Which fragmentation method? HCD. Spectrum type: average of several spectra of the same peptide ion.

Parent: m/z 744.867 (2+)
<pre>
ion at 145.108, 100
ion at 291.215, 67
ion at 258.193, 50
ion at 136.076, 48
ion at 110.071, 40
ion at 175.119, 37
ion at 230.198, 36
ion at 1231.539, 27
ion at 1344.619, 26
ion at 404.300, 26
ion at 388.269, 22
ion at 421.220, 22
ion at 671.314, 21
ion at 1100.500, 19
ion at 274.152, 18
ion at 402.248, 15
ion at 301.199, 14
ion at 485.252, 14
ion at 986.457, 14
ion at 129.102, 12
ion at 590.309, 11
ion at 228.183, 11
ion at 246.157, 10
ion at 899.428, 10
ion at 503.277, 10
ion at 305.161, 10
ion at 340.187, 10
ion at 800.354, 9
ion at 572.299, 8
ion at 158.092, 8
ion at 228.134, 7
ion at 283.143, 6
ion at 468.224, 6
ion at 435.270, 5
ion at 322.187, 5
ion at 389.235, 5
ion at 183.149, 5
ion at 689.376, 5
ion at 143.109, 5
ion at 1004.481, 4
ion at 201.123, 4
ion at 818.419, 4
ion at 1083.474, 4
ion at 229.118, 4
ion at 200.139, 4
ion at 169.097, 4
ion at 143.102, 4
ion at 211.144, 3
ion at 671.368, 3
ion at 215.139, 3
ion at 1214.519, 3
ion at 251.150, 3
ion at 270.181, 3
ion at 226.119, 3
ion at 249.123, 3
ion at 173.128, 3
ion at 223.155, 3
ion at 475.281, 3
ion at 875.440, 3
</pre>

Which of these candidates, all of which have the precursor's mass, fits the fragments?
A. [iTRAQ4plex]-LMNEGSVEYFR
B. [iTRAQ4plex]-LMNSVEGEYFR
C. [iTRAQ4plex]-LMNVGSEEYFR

The answer is B, [iTRAQ4plex]-LMNSVEGEYFR. Match counts for b and y ions: 11 for A, 17 for B and 11 for C.

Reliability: near certain, 99%
Labelled peaks: y(1) = 175.119; y(2) = 322.187; y(3) = 485.252; y(5) = 671.314; y(6) = 800.354; y(7) = 899.428; y(8) = 986.457; y(9) = 1100.500; y(10) = 1231.539; b(1) = 258.193; b(2) = 389.235; b(3) = 503.277; b(4) = 590.309; b(5) = 689.376; b(6) = 818.419; b(7) = 875.440; b(8) = 1004.481; y(1)-NH3 = 158.092; y(2)-NH3 = 305.161; y(3)-NH3 = 468.224; y(9)-NH3 = 1083.474; y(10)-NH3 = 1214.519; b(4)-H2O = 572.299; b(5)-H2O = 671.368; a(1) = 230.198; a(3) = 475.281; int VE-CO = 201.123; int VE = 229.118; immonium Y = 136.076; cleaved tag = 145.108